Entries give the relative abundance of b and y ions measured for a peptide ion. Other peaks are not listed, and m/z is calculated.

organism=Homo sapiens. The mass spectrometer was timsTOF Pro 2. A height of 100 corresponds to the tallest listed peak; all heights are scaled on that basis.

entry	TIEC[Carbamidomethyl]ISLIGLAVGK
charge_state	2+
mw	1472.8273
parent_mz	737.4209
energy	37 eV
m/z,abundance,annotation
204.134,76,y2+
374.240,46,y4+
487.324,37,y5+
504.212,38,b4+
544.345,100,y6+
617.296,27,b5+
657.429,56,y7+
704.328,33,b6+
770.513,45,y8+
857.545,92,y9+
930.496,63,b8+
970.630,47,y10+
987.518,38,b9+
1130.660,8,y11+
1171.639,15,b11+
1259.703,37,y12+
//

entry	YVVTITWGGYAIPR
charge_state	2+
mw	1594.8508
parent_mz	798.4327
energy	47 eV
m/z,abundance,annotation
263.139,24,b2+
272.172,38,y2+
362.207,51,b3+
385.256,24,y3+
456.293,20,y4+
463.255,36,b4+
619.356,38,y5+
676.378,23,y6+
677.387,32,b6+
733.399,71,y7+
919.478,32,y8+
920.488,41,b8+
977.509,18,b9+
1020.526,100,y9+
1133.610,35,y10+
1234.658,18,y11+
1333.726,19,y12+
//

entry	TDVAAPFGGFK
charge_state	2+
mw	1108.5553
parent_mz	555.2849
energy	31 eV
m/z,abundance,annotation
316.150,30,b3+
351.203,32,y3+
387.187,61,b4+
408.224,36,y4+
458.225,29,b5+
555.277,19,b6+
555.293,61,y5+
652.345,100,y6+
723.382,56,y7+
794.420,47,y8+
816.389,34,b9+
893.488,30,y9+
1008.515,44,y10+
//